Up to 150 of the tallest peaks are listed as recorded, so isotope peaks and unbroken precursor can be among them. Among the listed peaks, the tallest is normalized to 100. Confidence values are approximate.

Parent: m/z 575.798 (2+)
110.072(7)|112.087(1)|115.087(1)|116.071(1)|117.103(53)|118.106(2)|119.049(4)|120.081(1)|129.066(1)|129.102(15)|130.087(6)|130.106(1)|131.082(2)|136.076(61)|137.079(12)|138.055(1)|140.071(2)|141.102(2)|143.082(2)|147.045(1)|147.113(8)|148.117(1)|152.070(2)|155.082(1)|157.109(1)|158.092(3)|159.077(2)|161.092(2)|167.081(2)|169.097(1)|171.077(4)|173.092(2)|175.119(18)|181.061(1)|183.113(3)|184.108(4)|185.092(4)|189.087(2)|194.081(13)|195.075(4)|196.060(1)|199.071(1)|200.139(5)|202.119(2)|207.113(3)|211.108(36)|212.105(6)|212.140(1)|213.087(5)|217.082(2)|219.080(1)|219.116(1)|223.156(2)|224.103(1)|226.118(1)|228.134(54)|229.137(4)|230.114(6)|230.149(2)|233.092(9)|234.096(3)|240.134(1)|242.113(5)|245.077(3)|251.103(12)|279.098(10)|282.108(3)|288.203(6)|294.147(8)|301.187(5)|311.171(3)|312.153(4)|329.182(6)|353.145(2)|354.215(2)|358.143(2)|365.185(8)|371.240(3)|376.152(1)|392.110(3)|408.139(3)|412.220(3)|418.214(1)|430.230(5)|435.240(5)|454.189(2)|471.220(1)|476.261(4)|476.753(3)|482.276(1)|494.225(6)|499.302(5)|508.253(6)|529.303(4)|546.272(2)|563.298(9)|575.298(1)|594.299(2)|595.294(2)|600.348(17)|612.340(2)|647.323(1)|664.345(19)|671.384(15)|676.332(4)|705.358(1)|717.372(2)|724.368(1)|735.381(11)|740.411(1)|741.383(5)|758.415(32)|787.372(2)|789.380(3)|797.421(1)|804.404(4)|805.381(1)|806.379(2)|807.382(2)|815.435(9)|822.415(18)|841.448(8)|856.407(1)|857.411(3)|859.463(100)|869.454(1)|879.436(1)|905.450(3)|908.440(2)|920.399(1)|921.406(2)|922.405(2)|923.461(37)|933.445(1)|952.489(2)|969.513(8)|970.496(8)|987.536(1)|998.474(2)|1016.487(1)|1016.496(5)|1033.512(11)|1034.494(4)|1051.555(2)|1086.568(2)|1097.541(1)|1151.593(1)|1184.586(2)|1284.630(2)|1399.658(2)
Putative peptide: VQTSATQM[Oxidation]LR
P(correct): 0.99
Cleavages seen: 8 of 9
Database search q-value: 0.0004
Neutral mass: 1149.581 Da
Ions assigned:
* 175.119 = y_1
* 288.203 = y_2
* 435.240 = y_3
* 563.298 = y_4
* 664.345 = y_5
* 735.381 = y_6
* 822.415 = y_7
* 923.461 = y_8
* 228.134 = b_2
* 329.182 = b_3
* 157.109 = y_1-H2O
* 158.092 = y_1-NH3
* 371.240 = y_3-CH4SO
* 418.214 = y_3-NH3
* 499.302 = y_4-CH4SO
* 546.272 = y_4-NH3
* 600.348 = y_5-CH4SO
* 647.323 = y_5-NH3
* 671.384 = y_6-CH4SO
* 717.372 = y_6-H2O
* 758.415 = y_7-CH4SO
* 804.404 = y_7-H2O
* 805.381 = y_7-NH3
* 859.463 = y_8-CH4SO
* 905.450 = y_8-H2O
* 1033.512 = y_9-H2O
* 1034.494 = y_9-NH3
* 211.108 = b_2-NH3
* 311.171 = b_3-H2O
* 312.153 = b_3-NH3
* 200.139 = a_2
* 301.187 = a_3
* 112.087 = R-NH3 immonium
* 229.137 = b_2 isotope

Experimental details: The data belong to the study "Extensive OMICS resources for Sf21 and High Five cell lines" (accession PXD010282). Species in the dataset: Spodoptera frugiperda and Trichoplusia ni. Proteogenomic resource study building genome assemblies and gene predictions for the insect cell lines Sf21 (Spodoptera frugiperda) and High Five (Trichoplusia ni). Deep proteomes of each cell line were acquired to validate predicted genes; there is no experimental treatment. Sample conditions: strain: Sf21; material: cells; extract: tryptic peptides, high pH reversed-phase prefractionated; method: MaxQuant Andromeda peak list, HCD FTMS. The protein sample was treated with trypsin for digestion. Note that fragments of known charge are reported as if singly charged.